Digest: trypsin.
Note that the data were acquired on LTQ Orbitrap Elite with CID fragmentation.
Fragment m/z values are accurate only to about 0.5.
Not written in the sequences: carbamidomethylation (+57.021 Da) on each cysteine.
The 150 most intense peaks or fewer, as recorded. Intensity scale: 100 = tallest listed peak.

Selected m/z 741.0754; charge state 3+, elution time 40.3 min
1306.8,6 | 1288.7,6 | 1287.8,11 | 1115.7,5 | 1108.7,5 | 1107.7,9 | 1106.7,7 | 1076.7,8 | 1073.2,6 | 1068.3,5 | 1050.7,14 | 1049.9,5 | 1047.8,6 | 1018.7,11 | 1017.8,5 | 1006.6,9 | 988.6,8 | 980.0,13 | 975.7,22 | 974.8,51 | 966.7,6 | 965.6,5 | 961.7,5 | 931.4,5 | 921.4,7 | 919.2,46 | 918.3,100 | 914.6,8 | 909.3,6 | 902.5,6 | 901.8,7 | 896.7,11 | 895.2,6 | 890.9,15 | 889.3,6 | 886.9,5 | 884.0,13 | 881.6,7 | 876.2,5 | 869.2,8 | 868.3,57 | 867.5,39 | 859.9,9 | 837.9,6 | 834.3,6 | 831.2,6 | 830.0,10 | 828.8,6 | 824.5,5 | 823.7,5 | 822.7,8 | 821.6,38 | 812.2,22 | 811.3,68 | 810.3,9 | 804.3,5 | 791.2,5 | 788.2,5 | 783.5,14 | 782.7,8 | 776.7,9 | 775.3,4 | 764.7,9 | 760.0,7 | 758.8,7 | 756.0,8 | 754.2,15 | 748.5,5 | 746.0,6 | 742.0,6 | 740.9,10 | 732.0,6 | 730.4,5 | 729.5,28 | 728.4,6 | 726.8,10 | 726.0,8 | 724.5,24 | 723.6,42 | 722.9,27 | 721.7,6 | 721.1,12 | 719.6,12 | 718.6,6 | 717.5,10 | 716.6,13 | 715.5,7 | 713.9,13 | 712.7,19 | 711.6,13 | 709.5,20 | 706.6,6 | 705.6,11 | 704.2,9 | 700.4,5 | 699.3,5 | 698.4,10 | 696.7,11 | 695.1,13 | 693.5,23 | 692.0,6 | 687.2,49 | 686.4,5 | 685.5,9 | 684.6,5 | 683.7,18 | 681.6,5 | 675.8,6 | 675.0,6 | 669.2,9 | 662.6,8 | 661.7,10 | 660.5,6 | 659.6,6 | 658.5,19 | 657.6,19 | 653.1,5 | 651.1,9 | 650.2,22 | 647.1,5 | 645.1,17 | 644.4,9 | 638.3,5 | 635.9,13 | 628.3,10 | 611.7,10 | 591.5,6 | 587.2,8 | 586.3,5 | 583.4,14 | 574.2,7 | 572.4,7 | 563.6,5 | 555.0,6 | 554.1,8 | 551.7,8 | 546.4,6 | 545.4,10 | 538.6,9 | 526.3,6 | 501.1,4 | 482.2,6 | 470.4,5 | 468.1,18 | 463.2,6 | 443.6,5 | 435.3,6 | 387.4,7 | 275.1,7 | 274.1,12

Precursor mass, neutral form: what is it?
With 1.00728 as the proton mass, (m/z − 1.00728) × 3 = 2220.204 Da.

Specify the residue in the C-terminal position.
It is lysine (K).

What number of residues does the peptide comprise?
The peptide is 21 residues long.

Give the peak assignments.
545.4  y5
821.6  y7
1106.7  y10
811.3  y15^2
918.3  y17^2
974.8  y18^2
274.1  b3
1115.7  b11
1287.8  b13
583.4  b6-H2O
698.4  b7-H2O
830.0  b16-H2O^2
867.5  y16^2 or b17^2
699.3  b7-H2O iso1
822.7  y7 iso1
1288.7  b13 iso1

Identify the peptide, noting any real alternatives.
SGELTLDGKTLGDIYLGNVKK - confident

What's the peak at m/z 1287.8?
The signal at m/z 1287.8 corresponds to b13, namely the first 13 residues (SGELTLDGKTLGD), charge 1+.

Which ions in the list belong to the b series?
b3, b11 and b13.

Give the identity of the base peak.
m/z 918.3 represents y17^2, namely the last 17 residues (TLDGKTLGDIYLGNVKK), charge 2+.

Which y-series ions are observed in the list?
y5, y7, y10, y15, y17 and y18.